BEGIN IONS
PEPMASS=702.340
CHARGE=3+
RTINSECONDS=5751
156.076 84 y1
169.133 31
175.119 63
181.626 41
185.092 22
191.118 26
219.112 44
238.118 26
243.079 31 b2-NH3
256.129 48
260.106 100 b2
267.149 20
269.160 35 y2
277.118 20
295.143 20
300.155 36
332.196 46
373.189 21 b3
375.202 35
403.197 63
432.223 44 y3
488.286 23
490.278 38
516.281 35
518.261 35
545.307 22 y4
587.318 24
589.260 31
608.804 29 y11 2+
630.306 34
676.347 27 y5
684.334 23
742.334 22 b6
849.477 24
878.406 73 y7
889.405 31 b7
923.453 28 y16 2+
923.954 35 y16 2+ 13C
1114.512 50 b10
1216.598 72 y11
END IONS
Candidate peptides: {"MQIMTHFPGAISDMIYIH": "firm"}
Calculated mass: 2103.9944 Da
Bond coverage: 11 of 17
Order not shown by the fragments: M1-Q2, M4-H6, P8-A10, S12-D13

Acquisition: The sample comes from Cricetulus griseus. For digestion, trypsin was used. Acquired on Orbitrap Eclipse with HCD.